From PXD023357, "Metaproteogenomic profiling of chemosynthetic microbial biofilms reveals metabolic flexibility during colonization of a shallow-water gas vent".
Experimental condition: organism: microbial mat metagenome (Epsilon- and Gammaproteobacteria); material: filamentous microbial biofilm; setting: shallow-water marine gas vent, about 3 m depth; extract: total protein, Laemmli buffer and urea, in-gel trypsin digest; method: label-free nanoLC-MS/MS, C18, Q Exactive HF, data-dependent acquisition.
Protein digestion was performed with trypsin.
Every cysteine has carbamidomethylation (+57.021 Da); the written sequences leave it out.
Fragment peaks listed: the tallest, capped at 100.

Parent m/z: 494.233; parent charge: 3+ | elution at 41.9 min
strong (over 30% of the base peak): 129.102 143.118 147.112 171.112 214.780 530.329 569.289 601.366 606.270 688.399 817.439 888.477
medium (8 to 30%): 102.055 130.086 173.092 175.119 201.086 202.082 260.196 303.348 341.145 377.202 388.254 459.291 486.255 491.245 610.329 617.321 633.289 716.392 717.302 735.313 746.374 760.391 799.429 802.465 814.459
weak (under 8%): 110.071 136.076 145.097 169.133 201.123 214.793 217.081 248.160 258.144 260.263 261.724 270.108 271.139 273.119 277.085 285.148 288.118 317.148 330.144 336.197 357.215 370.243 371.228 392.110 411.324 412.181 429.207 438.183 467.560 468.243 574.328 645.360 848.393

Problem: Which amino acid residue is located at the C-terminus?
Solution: Lysine (K)

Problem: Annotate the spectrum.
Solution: 129.102 [y1-H2O], 147.112 [y1], 606.270 [y5], 569.289 [b5-CH4SO], 130.086 [y1-NH3], 735.313 [y6], 486.255 [b4], 102.055 [imm E], 633.289 [b5], 717.302 [y6-H2O], 746.374 [b6], 491.245 [y4], 377.202 [y3], 258.144 [y2-H2O], 848.393 [y7], 429.207 [b7-H2O++], 468.243 [b4-H2O], 317.148 [b5++], 357.215 [b3], 392.110 [internal-DEM[+15.9949]]

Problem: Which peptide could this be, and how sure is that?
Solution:
* KLDEM[+15.9949]LEDNTEK (0.99)
Looks chimeric with: VAESAAAQLK (2+, m/z 494.28): 171.112 [b2], 260.196 [y2], 388.254 [y3], 459.291 [y4], 530.329 [y5], 601.366 [y6], 688.399 [y7], 817.439 [y8], 888.477 [y9]